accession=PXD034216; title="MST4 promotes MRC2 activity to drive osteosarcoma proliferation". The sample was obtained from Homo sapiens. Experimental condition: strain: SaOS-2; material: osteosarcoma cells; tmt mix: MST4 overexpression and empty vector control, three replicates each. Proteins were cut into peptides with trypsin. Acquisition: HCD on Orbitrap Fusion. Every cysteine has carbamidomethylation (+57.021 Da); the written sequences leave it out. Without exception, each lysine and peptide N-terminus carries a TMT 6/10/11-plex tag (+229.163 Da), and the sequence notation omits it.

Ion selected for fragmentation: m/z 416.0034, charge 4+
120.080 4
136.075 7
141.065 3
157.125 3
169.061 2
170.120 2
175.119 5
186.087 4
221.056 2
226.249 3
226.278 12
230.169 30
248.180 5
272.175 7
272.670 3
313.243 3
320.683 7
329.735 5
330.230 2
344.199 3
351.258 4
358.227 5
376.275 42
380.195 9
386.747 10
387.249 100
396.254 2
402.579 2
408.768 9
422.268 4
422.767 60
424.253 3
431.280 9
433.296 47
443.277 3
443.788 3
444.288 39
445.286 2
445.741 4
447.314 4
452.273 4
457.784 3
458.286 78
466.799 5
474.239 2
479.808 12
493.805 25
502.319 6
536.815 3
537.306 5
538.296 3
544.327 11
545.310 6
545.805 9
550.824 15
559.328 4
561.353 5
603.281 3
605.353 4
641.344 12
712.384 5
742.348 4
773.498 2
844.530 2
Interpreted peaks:
186.09: internal AN
230.17: cleaved tag
272.67: y3-NH3²⁺
329.74: b2²⁺
376.28: y1
387.25: b3²⁺
422.77: b4²⁺
433.30: y2
458.29: b5²⁺
493.81: b6²⁺
544.33: y3-NH3
550.82: b7²⁺
561.35: y3
773.50: b3
844.53: b4
Likeliest peptide: KADAAANQGK [0.99]
Monoisotopic mass: 1659.9877 Da | Precursor error: -1.9 ppm | Matched intensity: 61% | Bonds covered: 8 of 9 | Source protein: Ribosome-binding protein 1 (RRBP1, Q9P2E9) | Protein positions: 589-598 | Protein's organism: Homo sapiens | Measured neutral mass: 1659.984 Da | Residues the ladder does not order: K1-A2